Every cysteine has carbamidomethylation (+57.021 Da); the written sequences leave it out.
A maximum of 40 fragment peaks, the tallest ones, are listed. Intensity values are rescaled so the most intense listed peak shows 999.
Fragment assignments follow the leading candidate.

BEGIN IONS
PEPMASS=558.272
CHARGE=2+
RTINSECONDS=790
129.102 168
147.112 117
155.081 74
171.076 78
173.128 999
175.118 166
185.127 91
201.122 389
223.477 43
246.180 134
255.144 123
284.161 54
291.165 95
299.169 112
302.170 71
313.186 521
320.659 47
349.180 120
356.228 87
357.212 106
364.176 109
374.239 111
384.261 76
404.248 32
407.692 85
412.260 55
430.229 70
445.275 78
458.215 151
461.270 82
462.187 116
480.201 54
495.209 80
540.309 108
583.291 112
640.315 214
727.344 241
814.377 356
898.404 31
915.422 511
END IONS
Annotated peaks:
mz,ion
173.128,a(2)
915.422,y(9)
201.122,b(2)
814.377,y(8)
727.344,y(7)
640.315,y(6)
175.118,y(1)
458.215,y(9)(2+)
349.180,y(3)
583.291,y(5)
364.176,y(7)(2+)
407.692,y(8)(2+)
155.081,int. GP
302.170,b(3)
284.161,b(3)-H2O
320.659,y(6)(2+)
898.404,y(9)-NH3
Candidate: SLTSSGPHSSR
Chance of being right: 99%
Runners-up: n/a
Formula: C44H74N16O18
Theoretical neutral mass: 1114.5367 Da
Matched intensity: 60%
Backbone bonds with an ion: 7 of 10
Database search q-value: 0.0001
Taxon: Mus musculus
Observed mass: 1114.529 Da
Order not fixed by the main ion series: S1-L2, P7-H8

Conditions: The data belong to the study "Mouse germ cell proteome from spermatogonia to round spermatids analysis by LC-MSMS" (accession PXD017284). The sample was obtained from Mus musculus. Sample conditions: material: male germ cells; fraction: fraction 2. The proteins underwent trypsin digestion. Instrument and fragmentation method: Q Exactive HF, HCD.